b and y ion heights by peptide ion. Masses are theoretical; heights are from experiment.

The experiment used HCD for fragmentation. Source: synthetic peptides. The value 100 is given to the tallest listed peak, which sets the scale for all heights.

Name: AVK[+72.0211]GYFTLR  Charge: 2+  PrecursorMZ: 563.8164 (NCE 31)
171.113	49	b2
175.119	100	y1
288.203	6	y2
296.160	2	b5++
371.229	18	b3
389.251	8	y3
428.250	4	b4
476.761	1	b8++
478.764	26	y7++
528.298	15	y8++
536.319	19	y4
699.382	20	y5
738.382	10	b6
756.404	100	y6
956.520	47	y7
1055.588	2	y8

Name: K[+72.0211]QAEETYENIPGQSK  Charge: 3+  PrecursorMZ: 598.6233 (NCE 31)
147.113	7	y1
234.145	7	y2
258.642	18	y5++
329.182	14	b2
329.656	1	b5++
362.203	9	y3
380.180	2	b6++
400.219	7	b3
419.225	10	y4
461.711	1	b7++
516.278	100	y5
529.262	7	b4
568.783	5	y10++
629.362	9	y6
633.304	1	y11++
639.796	2	b10++
658.304	9	b5
743.405	10	y7
759.352	10	b6
824.378	1	b14++
872.447	6	y8
922.415	7	b7
1035.510	1	y9
1051.458	4	b8
1165.501	6	b9

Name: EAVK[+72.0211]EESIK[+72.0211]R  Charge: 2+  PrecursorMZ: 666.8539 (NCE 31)
175.119	100	y1
201.087	64	b2
300.155	7	b3
315.161	1	b5++
375.235	24	y2
423.198	2	b7++
488.319	33	y3
500.271	7	b4
517.280	21	y7++
566.814	13	y8++
575.351	34	y4
704.394	45	y5
758.357	1	b6
833.436	65	y6
845.389	3	b7
958.473	1	b8
1033.552	55	y7
1132.621	5	y8

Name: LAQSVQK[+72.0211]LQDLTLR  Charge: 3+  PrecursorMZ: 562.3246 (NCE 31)
175.119	25	y1
185.128	27	b2
251.671	2	y4++
288.203	10	y2
309.184	1	y5++
313.187	19	b3
373.214	5	y6++
389.251	33	y3
400.219	10	b4
414.235	15	b7++
429.756	2	y7++
470.777	1	b8++
499.287	14	b5
502.335	50	y4
529.814	3	y8++
592.320	4	b10++
593.843	5	y9++
617.362	79	y5
627.346	20	b6
745.420	100	y6
827.462	16	b7
858.504	35	y7
940.546	2	b8
1058.620	13	y8
1068.605	1	b9
1183.632	1	b10
1186.679	3	y9
1285.747	1	y10
1372.779	2	y11

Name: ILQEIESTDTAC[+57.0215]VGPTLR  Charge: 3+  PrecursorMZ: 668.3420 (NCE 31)
175.119	100	y1
227.175	24	b2
243.655	5	y4++
288.203	5	y2
321.700	3	y6++
355.234	9	b3
401.716	5	y7++
484.277	18	b4
486.303	32	y4
543.325	98	y5
597.361	14	b5
639.311	3	y12++
642.393	63	y6
726.403	7	b6
802.424	38	y7
873.461	4	y8
945.467	3	y17++
974.509	11	y9
1029.510	5	b9
1089.536	3	y10
1130.558	1	b10

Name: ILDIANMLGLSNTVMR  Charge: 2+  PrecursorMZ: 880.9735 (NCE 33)
175.119	12	y1
227.175	17	b2
306.159	7	y2
342.202	69	b3
405.228	4	y3
455.286	5	b4
506.276	5	y4
526.324	5	b5
620.318	8	y5
640.366	4	b6
707.350	32	y6
771.407	7	b7
820.435	13	y7
877.456	100	y8
884.491	1	b8
990.540	67	y9
1121.581	30	y10
1235.624	50	y11
1306.661	52	y12
1419.745	7	y13
1534.772	16	y14

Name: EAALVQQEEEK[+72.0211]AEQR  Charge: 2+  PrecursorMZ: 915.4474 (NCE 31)
175.119	100	y1
201.087	22	b2
272.124	71	b3
303.178	27	y2
385.208	69	b4
432.220	15	y3
481.233	3	y7++
484.277	14	b5
503.257	27	y4
612.335	2	b6
673.813	3	y10++
703.373	24	y5
832.416	10	y6
869.436	5	b8
961.458	22	y7
1090.501	31	y8
1218.560	27	y9
1346.618	53	y10
1445.687	23	y11
1558.771	2	y12

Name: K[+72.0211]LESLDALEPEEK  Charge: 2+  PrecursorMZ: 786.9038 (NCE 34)
147.113	8	y1
276.155	15	y2
314.207	26	b2
405.198	2	y3
415.219	1	b7++
443.250	25	b3
502.251	100	y4
530.282	5	b4
631.293	10	y5
744.377	6	y6
815.415	10	y7
930.441	15	y8
1043.526	7	y9
1130.558	16	y10
1259.600	25	y11
1372.684	7	y12

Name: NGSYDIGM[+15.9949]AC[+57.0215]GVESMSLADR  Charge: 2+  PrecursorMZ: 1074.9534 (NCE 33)
172.072	28	b2
175.119	100	y1
259.104	31	b3
290.146	9	y2
361.183	33	y3
474.267	13	y4
537.194	35	b5
561.299	31	y5
650.278	9	b6
692.340	18	y6
779.372	61	y7
908.414	79	y8
1007.483	17	y9
1064.504	93	y10

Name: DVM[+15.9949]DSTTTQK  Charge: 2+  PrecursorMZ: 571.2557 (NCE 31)
147.113	57	y1
215.103	68	b2
275.171	18	y2
333.177	3	y6++
362.138	27	b3
376.219	27	y3
464.208	25	y8++
477.165	8	b4
477.267	23	y4
513.742	17	y9++
564.197	3	b5
578.314	45	y5
665.245	1	b6
665.346	51	y6
766.292	1	b7
780.373	100	y7
927.409	77	y8
995.399	1	b9

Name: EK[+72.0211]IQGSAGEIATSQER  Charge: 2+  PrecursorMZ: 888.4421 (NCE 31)
175.119	57	y1
304.162	8	y2
330.166	100	b2
432.220	5	y3
443.250	22	b3
519.252	16	y4
571.309	4	b4
620.300	16	y5
628.330	4	b5
667.321	3	y13++
691.337	42	y6
786.399	7	b7
804.421	15	y7
843.421	2	b8
933.464	23	y8
972.463	2	b9
990.485	13	y9
1061.522	35	y10
1148.554	3	y11
1205.576	78	y12
1333.634	36	y13
1446.718	10	y14

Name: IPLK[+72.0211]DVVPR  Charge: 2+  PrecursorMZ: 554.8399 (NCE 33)
175.119	7	y1
211.144	17	b2
272.172	14	y2
324.228	1	b3
371.240	7	y3
393.229	3	y6++
449.771	6	y7++
470.309	13	y4
498.298	100	y8++
524.344	2	b4
585.336	27	y5
639.371	2	b5
738.440	1	b6
785.452	50	y6
898.536	36	y7
995.588	24	y8

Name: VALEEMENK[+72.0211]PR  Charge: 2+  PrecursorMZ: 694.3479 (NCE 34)
171.113	63	b2
175.119	74	y1
272.172	53	y2
284.197	22	b3
472.288	25	y3
586.331	34	y4
673.323	10	b6
715.373	52	y5
846.414	75	y6
975.456	100	y7
1104.499	94	y8
1217.583	45	y9
1288.620	16	y10

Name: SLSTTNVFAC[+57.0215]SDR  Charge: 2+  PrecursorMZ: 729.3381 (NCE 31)
175.119	87	y1
201.123	64	b2
288.155	12	b3
290.146	3	y2
377.178	11	y3
378.161	6	y6++
389.203	5	b4
484.716	3	y8++
490.251	3	b5
537.209	12	y4
604.294	2	b6
608.246	35	y5
685.822	1	y12++
703.362	5	b7
755.314	100	y6
854.383	30	y7
968.425	48	y8
1069.473	28	y9
1168.530	1	b11
1170.521	25	y10
1257.553	27	y11
1370.637	1	y12